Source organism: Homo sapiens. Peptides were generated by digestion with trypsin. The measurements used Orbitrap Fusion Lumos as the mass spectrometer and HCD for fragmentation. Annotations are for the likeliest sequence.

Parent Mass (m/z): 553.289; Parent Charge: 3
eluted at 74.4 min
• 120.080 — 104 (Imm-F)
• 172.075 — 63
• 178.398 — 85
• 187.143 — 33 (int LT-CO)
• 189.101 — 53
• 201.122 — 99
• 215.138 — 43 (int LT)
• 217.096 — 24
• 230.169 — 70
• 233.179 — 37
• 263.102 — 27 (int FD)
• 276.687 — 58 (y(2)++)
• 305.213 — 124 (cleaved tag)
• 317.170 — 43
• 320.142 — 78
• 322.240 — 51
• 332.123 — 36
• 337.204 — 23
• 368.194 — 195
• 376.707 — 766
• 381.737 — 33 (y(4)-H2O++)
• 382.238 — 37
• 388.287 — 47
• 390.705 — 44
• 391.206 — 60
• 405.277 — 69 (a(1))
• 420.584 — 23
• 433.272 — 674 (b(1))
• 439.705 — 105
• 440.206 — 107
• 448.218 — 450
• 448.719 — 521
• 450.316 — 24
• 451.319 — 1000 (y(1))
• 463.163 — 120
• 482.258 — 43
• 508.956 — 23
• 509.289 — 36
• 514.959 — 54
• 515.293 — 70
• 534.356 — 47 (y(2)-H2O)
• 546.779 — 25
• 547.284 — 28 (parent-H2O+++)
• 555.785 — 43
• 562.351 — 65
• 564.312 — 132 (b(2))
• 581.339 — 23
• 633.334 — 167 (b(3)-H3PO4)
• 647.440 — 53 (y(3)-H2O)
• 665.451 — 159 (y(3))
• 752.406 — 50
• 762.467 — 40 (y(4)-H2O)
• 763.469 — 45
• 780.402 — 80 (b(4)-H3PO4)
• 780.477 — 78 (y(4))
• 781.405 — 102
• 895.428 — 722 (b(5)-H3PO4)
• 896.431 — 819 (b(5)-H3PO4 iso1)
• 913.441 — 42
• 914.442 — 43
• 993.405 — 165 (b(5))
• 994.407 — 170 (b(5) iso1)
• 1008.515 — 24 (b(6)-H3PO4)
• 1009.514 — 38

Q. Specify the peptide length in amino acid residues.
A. Number of residues: 8.

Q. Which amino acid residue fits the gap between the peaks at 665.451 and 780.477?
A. Gap: 115.026 | Match: aspartate (D) | Residue mass: 115.027

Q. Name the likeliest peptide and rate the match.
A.
- [TMTpro]-QMS[Phospho]FDLTK[TMTpro] (99%)

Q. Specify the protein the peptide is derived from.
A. Kinase D-interacting substrate of 220 kDa (KIDINS220, Q9ULH0), residues 916 to 923.

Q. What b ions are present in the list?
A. b1, b2 and b5.